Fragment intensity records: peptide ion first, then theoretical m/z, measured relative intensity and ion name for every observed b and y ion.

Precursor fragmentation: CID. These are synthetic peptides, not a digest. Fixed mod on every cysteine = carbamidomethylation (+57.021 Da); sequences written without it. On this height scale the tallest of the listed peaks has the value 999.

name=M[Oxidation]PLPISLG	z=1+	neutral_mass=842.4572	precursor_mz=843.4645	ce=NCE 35
   Product m/z              I     Annotation
       245.095             10             b2
       276.155             20             y3
       358.180            170             b3
       389.239             30             y4
       455.232             30             b4
       486.292            689             y5
       568.316            430             b5
       599.376            310             y6
       655.348            260             b6
       696.429            230             y7
       768.432            999             b7

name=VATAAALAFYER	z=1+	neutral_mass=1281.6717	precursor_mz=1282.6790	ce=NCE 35
   Product m/z              I     Annotation
       414.235             70             b5
       467.225            559             y3
       485.272            180             b6
       598.356            260             b7
       614.293            480             y4
       669.393            380             b8
       685.330            559             y5
       798.414            999             y6
       816.461            290             b9
       869.452            310             y7
       940.489            400             y8
       979.525            130            b10
      1011.526            679             y9
      1108.567             80            b11
      1112.573            330            y10
      1183.611            180            y11

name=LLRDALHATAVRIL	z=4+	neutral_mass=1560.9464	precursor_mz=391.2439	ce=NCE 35
   Product m/z              I     Annotation
       132.102             10             y1
       227.175             40             b2
       245.186             20             y2
       249.655             50           b4++
       250.681             30           y4++
       297.512             30          b8+++
       331.878             90          y9+++
       336.724             20           y6++
       355.557             40         y10+++
       372.242             30           y7++
       383.277             50             b3
       401.287            200             y3
       410.245             80           b7++
       440.772            450           y8++
       445.764            440           b8++
       477.625            889         b13+++
       483.628            999         y13+++
       496.288            110           b9++
       497.314             40           y9++
       498.303             10             b4
       500.355             90             y4
       531.806            240          b10++
       532.832             80          y10++
       569.341             10             b5
       571.393             70             y5
       672.440             20             y6
       682.425             10             b6

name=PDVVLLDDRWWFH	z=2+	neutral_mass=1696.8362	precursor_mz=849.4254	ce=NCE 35
   Product m/z              I     Annotation
       303.145            240             y2
       312.155            230             b3
       411.224            140             b4
       489.224            120             y3
       512.277             40           b9++
       524.308            240             b5
       531.233             10           y7++
       587.775             20           y8++
       605.317             40          b10++
       637.392            150             b6
       644.317             90           y9++
       675.304            130             y4
       693.851             70          y10++
       698.356            100          b11++
       743.385            829          y11++
       752.419            290             b7
       771.891            140          b12++
       800.899            140          y12++
       831.405            759             y5
       867.446            160             b8
       946.432            440             y6
      1023.547            200             b9
      1061.459            509             y7
      1174.543            500             y8
      1209.626            300            b10
      1287.627            320             y9
      1386.695             60            y10
      1395.706            649            b11
      1485.764             10            y11
      1542.774            999            b12